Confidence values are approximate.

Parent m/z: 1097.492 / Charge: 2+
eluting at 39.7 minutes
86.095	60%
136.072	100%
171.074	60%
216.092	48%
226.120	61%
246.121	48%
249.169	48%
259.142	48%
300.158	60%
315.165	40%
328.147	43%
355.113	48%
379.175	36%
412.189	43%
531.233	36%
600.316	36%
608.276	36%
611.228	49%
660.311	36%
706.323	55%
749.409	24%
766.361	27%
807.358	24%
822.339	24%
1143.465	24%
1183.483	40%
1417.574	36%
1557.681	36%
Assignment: DAIYSGAVAYC[Carbamidomethyl]SETC[Carbamidomethyl]LNDKG
ID confidence: 0.90
Elemental formula: C91H140N24O35S2 | Monoisotopic mass: 2192.9354 Da | Explained intensity: 29% | Bonds covered: 5 of 19 | Measured neutral mass: 2192.969 Da | Residues whose order the peaks leave open: D1-I3, Y4-V8, A9-Y10, C11-E13, C15-G20
Fragment matches: 86.095: Imm-L/I; 300.158: b3; 706.323: y6; 1183.483: y10; 315.165: int. SGAV; 660.311: b7-H2O; 1417.574: y12; 807.358: y7

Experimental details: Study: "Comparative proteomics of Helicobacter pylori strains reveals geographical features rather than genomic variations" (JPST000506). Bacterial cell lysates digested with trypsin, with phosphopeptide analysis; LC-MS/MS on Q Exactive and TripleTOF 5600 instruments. Sample details: organism: Helicobacter pylori. Cleaved with trypsin.